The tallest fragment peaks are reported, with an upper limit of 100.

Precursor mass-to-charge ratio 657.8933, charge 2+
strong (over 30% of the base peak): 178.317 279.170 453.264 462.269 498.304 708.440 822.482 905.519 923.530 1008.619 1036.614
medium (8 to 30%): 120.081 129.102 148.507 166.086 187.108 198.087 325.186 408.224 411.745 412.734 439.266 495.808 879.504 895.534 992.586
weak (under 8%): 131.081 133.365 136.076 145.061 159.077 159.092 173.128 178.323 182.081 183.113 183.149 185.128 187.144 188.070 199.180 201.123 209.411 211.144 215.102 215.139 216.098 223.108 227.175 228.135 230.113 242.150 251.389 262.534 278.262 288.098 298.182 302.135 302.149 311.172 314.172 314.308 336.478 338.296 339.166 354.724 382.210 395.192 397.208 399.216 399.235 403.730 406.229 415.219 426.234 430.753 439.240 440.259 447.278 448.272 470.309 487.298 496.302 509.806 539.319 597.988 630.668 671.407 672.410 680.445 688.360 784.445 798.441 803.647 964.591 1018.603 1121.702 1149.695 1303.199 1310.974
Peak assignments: 166.09: y1 +F, 279.17: y2 +I, 399.24: b3 +IRE, 498.30: b4 +V, 298.18: b5++ +P, 708.44: b6 +L, 354.72: b6++, 822.48: b7 +N, 411.75: b7++, 923.53: b8 +T, 462.27: b8++, 1036.61: b9 +I, 1149.70: b10 +I, 382.21: b3-NH3, 905.52: b8-H2O, 453.26: b8-H2O++, 1018.60: b9-H2O, 509.81: b9-H2O++, 470.31: a4, 680.45: a6, 895.53: a8, 1008.62: a9, 1121.70: a10, 183.15: int PL-CO, 187.14: int TI-CO, 198.09: int NT-H2O, 199.18: int II-CO, 211.14: int PL, 215.14: int TI, 216.10: int NT, 227.18: int II, 228.14: int LN, 325.19: int PLN, 426.23: int PLNT, 539.32: int PLNTI, 120.08: imm F
Proposed peptide: IREVPLNTIIF, 99%
Elemental formula: C62H103N15O16
Monoisotopic mass: 1313.7707 Da
Error: +1.0 ppm
Cleavages seen: 8 of 10
From protein: Antithrombin-III (SERPINC1, P01008)
Protein's organism: Homo sapiens
Observed mass: 1313.772 Da
Order not fixed by the main ion series: I1-E3

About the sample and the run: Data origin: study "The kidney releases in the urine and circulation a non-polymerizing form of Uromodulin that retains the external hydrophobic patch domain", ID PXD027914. The sample originates from Homo sapiens. Sample details: method: Orbitrap Fusion Lumos, chymotrypsin digest, EThcD. Protease: chymotrypsin. Fragmentation | HCD.